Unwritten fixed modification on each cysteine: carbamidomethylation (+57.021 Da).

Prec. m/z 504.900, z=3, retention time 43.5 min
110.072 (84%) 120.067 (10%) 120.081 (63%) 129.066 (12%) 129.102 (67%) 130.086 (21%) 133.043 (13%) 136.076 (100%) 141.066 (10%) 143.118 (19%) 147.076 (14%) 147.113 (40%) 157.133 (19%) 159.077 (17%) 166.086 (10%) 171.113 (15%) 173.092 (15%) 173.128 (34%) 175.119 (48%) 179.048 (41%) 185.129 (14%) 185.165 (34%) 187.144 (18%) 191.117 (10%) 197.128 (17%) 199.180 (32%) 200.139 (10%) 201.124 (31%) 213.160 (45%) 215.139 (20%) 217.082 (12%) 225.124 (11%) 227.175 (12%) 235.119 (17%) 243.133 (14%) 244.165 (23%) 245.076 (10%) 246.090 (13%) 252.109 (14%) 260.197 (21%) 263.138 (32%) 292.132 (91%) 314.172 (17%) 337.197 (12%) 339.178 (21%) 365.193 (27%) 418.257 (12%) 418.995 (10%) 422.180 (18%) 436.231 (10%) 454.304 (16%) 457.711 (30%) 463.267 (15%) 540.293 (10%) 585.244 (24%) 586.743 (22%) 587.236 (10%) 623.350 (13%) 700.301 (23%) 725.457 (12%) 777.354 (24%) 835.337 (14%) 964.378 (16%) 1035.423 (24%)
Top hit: LGGLHAESYYCSR
Assignment confidence: 99%
Mods: only the fixed ones
Matched intensity: 30%
Protein match: Kinase, NEK (GL50803_0016967, A8B932)
Position in protein: 348-360
Taxon: Giardia intestinalis
Precursor neutral mass: 1511.678 Da
Order taken from the database: G3-L4, S8-Y9, C11-S12
Fragment assignments: 110.072: imm H; 133.043: imm C(cam); 136.076: imm Y; 143.118: a2; 171.113: b2; 175.119: y1; 200.139: a3; 365.193: int. GGLH; 422.180: y3; 585.244: y4; 586.743: y9++; 700.301: y12++; 835.337: y6; 964.378: y7; 1035.423: y8

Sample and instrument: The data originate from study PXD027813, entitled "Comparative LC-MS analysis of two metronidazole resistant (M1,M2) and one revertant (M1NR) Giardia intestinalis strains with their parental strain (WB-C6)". Source organism: Giardia lamblia ATCC 50803. Sample details: material: trophozoite cells; medium: TYI-S-33; strain: WB-C6; genotype: parental, metronidazole sensitive. Protease used: trypsin. Which instrument and fragmentation? Q Exactive Plus and HCD.